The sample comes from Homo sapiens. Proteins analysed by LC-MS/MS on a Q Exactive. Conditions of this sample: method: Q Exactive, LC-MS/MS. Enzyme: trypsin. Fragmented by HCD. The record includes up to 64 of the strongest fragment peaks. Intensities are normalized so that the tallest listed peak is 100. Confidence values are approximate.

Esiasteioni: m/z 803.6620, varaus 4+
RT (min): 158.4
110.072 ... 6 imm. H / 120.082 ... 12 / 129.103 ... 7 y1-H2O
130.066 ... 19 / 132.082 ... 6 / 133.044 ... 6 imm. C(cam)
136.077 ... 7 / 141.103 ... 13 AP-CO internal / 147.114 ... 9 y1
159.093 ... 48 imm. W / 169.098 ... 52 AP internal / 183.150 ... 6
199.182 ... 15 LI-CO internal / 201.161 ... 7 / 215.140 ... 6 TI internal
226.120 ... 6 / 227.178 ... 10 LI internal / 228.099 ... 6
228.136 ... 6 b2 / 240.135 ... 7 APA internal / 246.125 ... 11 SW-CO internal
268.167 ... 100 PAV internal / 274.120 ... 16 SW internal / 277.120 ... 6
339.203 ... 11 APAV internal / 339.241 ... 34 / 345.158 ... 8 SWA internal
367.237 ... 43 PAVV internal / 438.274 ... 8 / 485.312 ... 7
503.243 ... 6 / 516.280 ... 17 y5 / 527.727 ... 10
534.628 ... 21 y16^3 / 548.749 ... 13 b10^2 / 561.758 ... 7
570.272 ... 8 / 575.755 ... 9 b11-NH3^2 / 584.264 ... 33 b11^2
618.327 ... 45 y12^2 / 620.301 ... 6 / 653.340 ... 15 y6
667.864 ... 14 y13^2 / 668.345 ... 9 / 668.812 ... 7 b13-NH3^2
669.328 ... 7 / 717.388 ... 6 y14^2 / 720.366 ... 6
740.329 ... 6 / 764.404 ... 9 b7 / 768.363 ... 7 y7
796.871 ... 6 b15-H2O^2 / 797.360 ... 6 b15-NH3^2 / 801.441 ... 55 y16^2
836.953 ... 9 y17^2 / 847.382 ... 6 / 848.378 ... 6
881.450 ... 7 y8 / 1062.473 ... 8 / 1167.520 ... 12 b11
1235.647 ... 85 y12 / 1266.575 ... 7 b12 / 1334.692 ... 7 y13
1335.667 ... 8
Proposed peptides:
* INNAHTIGC[+57.0215]N[+0.9840]AVSWAPAVVPGSLIDHPSGQK: fairly high, 85%
* INN[+0.9840]AHTIGC[+57.0215]NAVSWAPAVVPGSLIDHPSGQK: very low, 10%
Too few site-determining ions to place the modification firmly.
Formula: C140H219N41O44S; Precursor error: +9.6 ppm; Matched intensity: 78%; Cleavages seen: 15 of 30; Protein match: Protein SEC13 homolog (SEC13, P55735); Position in protein: 145-175; Organism: Homo sapiens; Order not fixed by the main ion series: I1-N2, N3-I7, G8-N10, S13-W14, P16-A17, P20-L23, P27-Q30